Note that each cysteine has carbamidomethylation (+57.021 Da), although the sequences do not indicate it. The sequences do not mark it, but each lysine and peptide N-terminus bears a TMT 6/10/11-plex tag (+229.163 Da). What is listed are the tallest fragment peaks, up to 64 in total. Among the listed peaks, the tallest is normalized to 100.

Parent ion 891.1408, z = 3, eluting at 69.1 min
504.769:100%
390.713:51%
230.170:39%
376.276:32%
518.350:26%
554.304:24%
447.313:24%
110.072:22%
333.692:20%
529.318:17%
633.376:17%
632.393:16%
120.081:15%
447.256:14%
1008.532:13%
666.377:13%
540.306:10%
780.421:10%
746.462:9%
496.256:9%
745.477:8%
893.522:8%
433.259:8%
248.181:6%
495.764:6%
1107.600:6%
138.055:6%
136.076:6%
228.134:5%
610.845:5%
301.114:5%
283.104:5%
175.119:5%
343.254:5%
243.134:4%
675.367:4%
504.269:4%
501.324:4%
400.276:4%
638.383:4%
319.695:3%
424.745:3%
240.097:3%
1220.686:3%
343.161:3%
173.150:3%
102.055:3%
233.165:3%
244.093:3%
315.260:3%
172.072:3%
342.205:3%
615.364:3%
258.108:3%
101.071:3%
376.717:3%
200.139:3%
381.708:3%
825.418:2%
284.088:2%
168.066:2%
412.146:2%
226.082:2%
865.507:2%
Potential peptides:
  LGEHNIDVLEGNEQFIN(+0.98)AAK at M+1 (0.80)
  LGEHNIDVLEGNEQ(+0.98)FIN(+0.98)AAK (0.10)
Protein: Trypsin (P00761); Residues: 58-77; Measured neutral mass: 2670.401 Da (M+1 peak)
Explained peaks (best match): 376.276 [y1 +K], 447.313 [y2 +A], 518.350 [y3 +A], 633.376 [y4 +N(+0.98)], 746.462 [y5 +I], 343.254 [b1 +L], 400.276 [b2 +G], 529.318 [b3 +E], 666.377 [b4 +H], 333.692 [b4++], 780.421 [b5 +N], 390.713 [b5++], 447.256 [b6++ +I], 1008.532 [b7 +D], 504.769 [b7++], 1107.600 [b8 +V], 554.304 [b8++], 1220.686 [b9 +L], 610.845 [b9++], 675.367 [b10++ +E], 825.418 [b13++ +GNE], 615.364 [y4-H2O], 381.708 [b5-H2O++], 495.764 [b7-H2O++], 496.256 [b7-NH3++], 315.260 [a1], 501.324 [a3], 638.383 [a4], 172.072 [internal-GN], 200.139 [internal-NI-CO], 226.082 [internal-NE-H2O], 228.134 [internal-NI], 240.097 [internal-EQ-H2O], 243.134 [internal-LE], 244.093 [internal-NE], 258.108 [internal-EQ], 283.104 [internal-EGN-H2O], 301.114 [internal-EGN], 342.205 [internal-VLE], 343.161 [internal-NID], 101.071 [imm Q], 102.055 [imm E], 110.072 [imm H], 120.081 [imm F], 230.170 [tag ion]

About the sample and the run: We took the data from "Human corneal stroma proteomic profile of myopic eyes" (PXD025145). The specimen is from Homo sapiens. The sample: run type: fraction series; material: corneal stroma tissue (surgical lenticule); clinical group: myopia; tmt channels: low myopia (3 pools) and high myopia (3 pools); fraction: fraction 8. Digestion: trypsin. The instrument was Q Exactive, and the fragmentation method was HCD.